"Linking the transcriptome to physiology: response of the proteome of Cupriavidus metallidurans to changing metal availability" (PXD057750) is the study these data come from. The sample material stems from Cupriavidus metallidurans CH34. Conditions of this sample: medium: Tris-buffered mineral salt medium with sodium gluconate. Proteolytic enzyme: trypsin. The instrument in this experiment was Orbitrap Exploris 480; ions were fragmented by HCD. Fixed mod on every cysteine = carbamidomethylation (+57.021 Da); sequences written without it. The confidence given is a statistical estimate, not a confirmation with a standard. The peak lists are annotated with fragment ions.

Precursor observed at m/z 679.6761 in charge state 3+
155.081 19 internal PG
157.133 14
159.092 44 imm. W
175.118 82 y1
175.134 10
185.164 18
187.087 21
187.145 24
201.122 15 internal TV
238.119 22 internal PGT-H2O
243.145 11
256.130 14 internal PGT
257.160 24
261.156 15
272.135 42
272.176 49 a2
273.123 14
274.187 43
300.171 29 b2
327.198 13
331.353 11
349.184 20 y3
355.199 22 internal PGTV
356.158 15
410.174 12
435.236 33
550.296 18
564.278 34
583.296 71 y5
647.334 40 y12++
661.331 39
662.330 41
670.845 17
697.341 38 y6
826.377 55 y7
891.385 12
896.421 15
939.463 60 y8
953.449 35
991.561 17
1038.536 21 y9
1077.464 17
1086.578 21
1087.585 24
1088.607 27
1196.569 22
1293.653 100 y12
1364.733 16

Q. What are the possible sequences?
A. IWTNSAAPGTVIENPHSSR (near certain)

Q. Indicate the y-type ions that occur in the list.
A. y1, y3, y5, y6, y7, y8, y9 and y12.

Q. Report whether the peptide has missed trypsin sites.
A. The peptide contains none.

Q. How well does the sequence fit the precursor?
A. Computed m/z 679.6765, giving -0.5 ppm error.